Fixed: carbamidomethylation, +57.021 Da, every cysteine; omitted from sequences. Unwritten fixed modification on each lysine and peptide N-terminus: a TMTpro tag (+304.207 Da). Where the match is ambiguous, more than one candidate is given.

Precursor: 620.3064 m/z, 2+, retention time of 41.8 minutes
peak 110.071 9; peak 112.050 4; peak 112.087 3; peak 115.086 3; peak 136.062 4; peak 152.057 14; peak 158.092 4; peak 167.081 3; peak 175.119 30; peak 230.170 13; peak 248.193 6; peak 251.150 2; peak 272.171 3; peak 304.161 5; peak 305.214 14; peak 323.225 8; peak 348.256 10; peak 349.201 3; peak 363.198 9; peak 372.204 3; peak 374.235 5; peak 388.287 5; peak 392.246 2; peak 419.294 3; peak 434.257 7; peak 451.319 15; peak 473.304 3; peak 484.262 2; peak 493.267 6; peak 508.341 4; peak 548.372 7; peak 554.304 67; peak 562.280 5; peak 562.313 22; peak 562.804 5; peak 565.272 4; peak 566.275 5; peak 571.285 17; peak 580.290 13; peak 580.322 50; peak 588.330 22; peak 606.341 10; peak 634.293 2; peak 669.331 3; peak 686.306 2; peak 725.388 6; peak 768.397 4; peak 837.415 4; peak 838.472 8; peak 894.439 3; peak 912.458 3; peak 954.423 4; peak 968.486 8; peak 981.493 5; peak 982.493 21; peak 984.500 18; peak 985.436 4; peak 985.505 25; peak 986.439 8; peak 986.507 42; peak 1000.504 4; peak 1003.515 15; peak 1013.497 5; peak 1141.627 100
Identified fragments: 554.30: y(4) | 175.12: y(1) | 588.33: b(3)-H3PO4 | 571.29: b(2) | 305.21: whole tag | 110.07: immonium H | 363.20: b(4)-H3PO4^2 | 838.47: b(5)-H3PO4 | 725.39: b(4)-H3PO4 | 304.16: y(2) | 158.09: y(1)-NH3 | 768.40: y(6) | 669.33: y(5) | 112.09: immonium R-NH3 | 473.30: b(2)-H3PO4 | 484.26: b(6)-H3PO4^2 | 686.31: b(3)
Putative peptide: S(ph)VDHLER - near certain
Mods: phosphorylation on S1
Formula: C43[13C]7H84N13[15N]2O19P
Precursor error: +0.1 ppm
Taxon: Mus musculus
Observed mass: 1238.598 Da
Order taken from the database: H4-L5

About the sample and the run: The origin of the sample is Mus musculus. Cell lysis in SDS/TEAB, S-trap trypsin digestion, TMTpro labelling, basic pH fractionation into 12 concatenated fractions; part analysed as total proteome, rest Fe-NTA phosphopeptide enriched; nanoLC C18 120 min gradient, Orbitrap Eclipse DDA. Experimental condition: material: chondrocytes; extract: phosphopeptide enriched (Fe-NTA); fraction: 03. For digestion, trypsin was used.